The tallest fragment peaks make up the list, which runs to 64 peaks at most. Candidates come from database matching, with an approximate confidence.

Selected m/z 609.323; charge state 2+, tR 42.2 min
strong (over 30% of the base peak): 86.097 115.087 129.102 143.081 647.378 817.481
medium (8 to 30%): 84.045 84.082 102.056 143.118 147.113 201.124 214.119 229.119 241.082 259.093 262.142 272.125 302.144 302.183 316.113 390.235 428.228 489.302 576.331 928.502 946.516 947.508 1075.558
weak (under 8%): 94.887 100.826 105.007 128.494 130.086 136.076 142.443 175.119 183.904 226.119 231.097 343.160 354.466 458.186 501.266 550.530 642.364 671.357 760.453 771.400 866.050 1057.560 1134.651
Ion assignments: y1 at 147.113, y2 at 262.142, y3 at 390.235, y4 at 489.302, y5 at 576.331, y6 at 647.378, y7 at 760.453, y8 at 817.481, y9 at 946.516, y10 at 1075.558, b1 at 143.081, b2 at 272.125, b4 at 458.186, y1-H2O at 129.102, y1-NH3 at 130.086, y9-H2O at 928.502, y10-H2O at 1057.560, a1 at 115.087, internal-EE-CO at 231.097, internal-EE-H2O at 241.082, internal-EE at 259.093, internal-EEG at 316.113, immonium E-H2O at 84.045, immonium K-NH3 at 84.082, immonium L/I at 86.097, immonium E at 102.056
Matches:
#1 (carb)-VEEGLASVKDK, 0.90
Modifications: carbamylation on the N-terminus
Formula: C51H88N14O20
Share of listed intensity explained: 74%
Bond coverage: 10 of 10
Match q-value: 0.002
Observed mass: 1216.631 Da
Residues the ladder does not order: none

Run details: Sample organism: Arabidopsis thaliana. Sample conditions: strain: Col-0; genotype: wild type; extract: heat-stable protein fraction. enzyme=trypsin. MS instrument: Q Exactive HF | fragmentation: HCD.